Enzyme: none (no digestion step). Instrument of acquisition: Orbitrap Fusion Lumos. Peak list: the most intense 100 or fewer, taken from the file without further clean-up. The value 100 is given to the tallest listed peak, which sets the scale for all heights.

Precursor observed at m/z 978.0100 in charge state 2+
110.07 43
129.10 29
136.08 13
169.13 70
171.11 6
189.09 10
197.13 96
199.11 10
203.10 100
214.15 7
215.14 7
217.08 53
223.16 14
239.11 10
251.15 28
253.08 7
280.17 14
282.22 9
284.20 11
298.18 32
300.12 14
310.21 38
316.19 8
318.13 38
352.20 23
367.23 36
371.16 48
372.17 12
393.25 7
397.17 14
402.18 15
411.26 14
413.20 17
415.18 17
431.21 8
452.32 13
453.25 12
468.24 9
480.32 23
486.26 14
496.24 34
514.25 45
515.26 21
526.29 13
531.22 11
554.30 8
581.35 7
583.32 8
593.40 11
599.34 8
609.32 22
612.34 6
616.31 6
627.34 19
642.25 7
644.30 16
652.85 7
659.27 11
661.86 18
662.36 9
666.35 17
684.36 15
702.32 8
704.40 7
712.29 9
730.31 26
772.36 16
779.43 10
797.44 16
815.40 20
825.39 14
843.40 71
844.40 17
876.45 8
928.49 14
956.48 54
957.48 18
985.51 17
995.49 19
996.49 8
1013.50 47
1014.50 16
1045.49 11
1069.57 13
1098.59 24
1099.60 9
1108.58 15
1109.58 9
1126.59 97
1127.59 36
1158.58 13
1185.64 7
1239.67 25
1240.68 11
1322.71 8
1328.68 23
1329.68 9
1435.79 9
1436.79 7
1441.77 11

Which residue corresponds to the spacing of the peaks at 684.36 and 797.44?
The spacing comes out at 113.08. That corresponds to leucine or isoleucine (L/I), residue mass 113.08.

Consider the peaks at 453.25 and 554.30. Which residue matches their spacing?
Difference 101.05, in line with threonine (T) (residue mass 101.05).

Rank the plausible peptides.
{"TDTPVIGILAQEYTHIPS": "secure, 99%"}

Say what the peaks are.
110.07 immonium H
136.08 immonium Y
189.09 a2
203.10 y2
217.08 b2
284.20 internal IGI
298.18 y3-H2O
300.12 b3-H2O
310.21 internal PVI
316.19 y3
318.13 b3
352.20 internal THI
367.23 internal PVIG
397.17 b4-H2O
402.18 internal YTH
411.26 internal TPVI
413.20 internal DTPV
415.18 b4
453.25 y4
480.32 internal PVIGI
486.26 a5
496.24 b5-H2O
514.25 b5
515.26 internal YTHI
531.22 internal EYTH
554.30 y5
593.40 internal PVIGIL
599.34 a6
609.32 b6-H2O
627.34 b6
666.35 b7-H2O
684.36 b7
779.43 b8-H2O
797.44 b8
1045.49 y9
1158.58 y10
1328.68 y12
1329.68 y12 M+1
1441.77 y13

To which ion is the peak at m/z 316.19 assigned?
The peak at m/z 316.19 is the ion y3, which here means the last 3 residues (IPS), charge 1+.